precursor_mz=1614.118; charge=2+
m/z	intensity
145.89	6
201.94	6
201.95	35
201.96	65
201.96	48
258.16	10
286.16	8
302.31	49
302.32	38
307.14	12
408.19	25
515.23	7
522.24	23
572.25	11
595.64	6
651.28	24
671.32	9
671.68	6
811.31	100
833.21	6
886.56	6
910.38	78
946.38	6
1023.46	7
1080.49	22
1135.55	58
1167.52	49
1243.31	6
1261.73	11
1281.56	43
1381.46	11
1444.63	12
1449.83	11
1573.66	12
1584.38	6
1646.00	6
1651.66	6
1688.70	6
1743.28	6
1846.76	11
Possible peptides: {"WVNDGVC(+57.02)DC(+57.02)C(+57.02)DGTDEYNSGIVC(+57.02)ENTC(+57.02)K": 0.99}
PTMs: carbamidomethylation on C7, carbamidomethylation on C9, carbamidomethylation on C10, carbamidomethylation on C22 and carbamidomethylation on C26
Molecular formula: C127H191N37O52S5
Bonds covered: 19 of 26
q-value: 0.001
From protein: Glucosidase 2 subunit beta (PRKCSH, Q28034)
Residues: 90-116
Neutral mass: 3226.221 Da
Assignments:
258.16: a2
286.16: b2
307.14: y2
408.19: y3
515.23: b4
522.24: y4
572.25: b5
651.28: y5
671.32: b6
811.31: y6
910.38: y7
946.38: b8
1023.46: y8
1080.49: y9
1167.52: y10
1281.56: y11
1381.46: b11
1444.63: y12
1573.66: y13
1688.70: y14
1846.76: y16

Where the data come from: Source species: Bos taurus. The sample: material: in vitro matured oocytes (pool of 200). The proteins were cleaved with trypsin. The spectra were recorded on Q Exactive.